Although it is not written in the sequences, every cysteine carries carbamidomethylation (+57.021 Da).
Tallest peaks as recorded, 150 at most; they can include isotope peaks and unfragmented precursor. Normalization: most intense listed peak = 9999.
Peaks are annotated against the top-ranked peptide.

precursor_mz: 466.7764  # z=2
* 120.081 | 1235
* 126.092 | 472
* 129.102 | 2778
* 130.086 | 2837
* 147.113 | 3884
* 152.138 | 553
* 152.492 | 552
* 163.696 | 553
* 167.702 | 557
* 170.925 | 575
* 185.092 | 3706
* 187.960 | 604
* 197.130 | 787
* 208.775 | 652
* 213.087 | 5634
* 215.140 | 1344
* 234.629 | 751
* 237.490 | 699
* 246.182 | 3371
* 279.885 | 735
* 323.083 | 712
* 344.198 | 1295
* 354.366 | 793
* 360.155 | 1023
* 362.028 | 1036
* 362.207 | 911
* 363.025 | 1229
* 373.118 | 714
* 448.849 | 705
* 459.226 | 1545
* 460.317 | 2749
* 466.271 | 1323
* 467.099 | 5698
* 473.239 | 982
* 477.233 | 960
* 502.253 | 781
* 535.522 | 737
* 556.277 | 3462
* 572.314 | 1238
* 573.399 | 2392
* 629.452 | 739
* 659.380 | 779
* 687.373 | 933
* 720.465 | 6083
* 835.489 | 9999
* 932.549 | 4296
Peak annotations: y1 +K 147.113, y2 +V 246.182, y4 +TL 460.317, y5 +L 573.399, y6 +F 720.465, y7 +D 835.489, b2 +PD 213.087, b3 +F 360.155, b4 +L 473.239, b6 +TL 687.373, y1-H2O 129.102, y1-NH3 130.086, b5-H2O 556.277, a2 185.092, a6 659.380, precursor 932.549, internal-LT-H2O 197.130, internal-LT 215.140, internal-FLT-H2O 344.198, internal-FLT 362.207, internal-DFLT 477.233, immonium F 120.081
ID: PDFLTLVK - firm, 99%
Mods: none; Calculated monoisotopic mass: 931.5379 Da; Error: +0.4 ppm; Share of listed intensity explained: 72%; Cleavage: one end was not made by the enzyme

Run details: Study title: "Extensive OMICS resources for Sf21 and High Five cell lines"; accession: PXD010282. Organisms in this study: Spodoptera frugiperda and Trichoplusia ni. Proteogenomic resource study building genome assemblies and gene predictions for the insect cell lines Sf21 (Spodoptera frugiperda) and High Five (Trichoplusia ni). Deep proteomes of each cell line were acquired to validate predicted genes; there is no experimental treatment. Recorded for this sample: strain: High Five; material: cells; extract: tryptic peptides, high pH reversed-phase prefractionated; method: MaxQuant Andromeda peak list, HCD FTMS. Protease used: trypsin. The peak lists were processed by MaxQuant, which moves fragments of known charge to their 1+ m/z.